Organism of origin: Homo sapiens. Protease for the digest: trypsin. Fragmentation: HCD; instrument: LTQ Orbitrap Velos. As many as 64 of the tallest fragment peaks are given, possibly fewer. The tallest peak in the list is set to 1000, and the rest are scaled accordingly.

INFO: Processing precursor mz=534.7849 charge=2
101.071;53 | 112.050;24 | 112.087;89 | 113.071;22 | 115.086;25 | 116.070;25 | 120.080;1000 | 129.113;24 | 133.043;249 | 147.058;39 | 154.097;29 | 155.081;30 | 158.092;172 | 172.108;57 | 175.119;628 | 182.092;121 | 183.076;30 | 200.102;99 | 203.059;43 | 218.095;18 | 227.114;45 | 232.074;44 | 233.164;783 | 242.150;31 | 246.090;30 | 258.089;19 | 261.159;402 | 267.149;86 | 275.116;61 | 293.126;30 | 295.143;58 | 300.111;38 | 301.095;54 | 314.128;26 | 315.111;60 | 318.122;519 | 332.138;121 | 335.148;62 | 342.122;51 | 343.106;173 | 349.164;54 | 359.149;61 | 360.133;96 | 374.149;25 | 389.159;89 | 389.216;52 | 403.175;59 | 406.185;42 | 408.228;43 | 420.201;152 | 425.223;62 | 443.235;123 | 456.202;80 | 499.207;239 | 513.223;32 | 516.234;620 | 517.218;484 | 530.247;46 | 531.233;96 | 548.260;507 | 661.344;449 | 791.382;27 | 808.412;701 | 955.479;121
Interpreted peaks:
- 175.119: y_1+
- 349.164: y_2+
- 420.201: y_3+
- 548.260: y_4+
- 661.344: y_5+
- 808.412: y_6+
- 955.479: y_7+
- 261.159: b_2+
- 408.228: b_3+
- 158.092: y_1-NH3+
- 332.138: y_2-NH3+
- 403.175: y_3-NH3+
- 530.247: y_4-H2O+
- 531.233: y_4-NH3+
- 791.382: y_6-NH3+
- 233.164: a_2+
- 172.108: internal QA-CO
- 200.102: internal QA
- 218.095: internal AC[+71.0371]-CO
- 242.150: internal IQ
- 246.090: internal AC[+71.0371]
- 267.149: internal FF-CO
- 295.143: internal FF
- 374.149: internal QAC[+71.0371]
- 389.216: internal FIQ
- 101.071: imm. Q
- 112.087: imm. R-NH3
- 120.080: imm. F
- 129.113: imm. R
Top hit: LFFIQAC[+71.0371]R
Posterior probability: 0.90
Elemental formula: C50H77N13O11S
Error: -3.2 ppm
Matched intensity: 62%
Cleavages seen: 7 of 7
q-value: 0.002
From protein: Caspase-7 (CASP7, P55210)
Location: 180-187
Protein's organism: Homo sapiens
Neutral mass: 1067.555 Da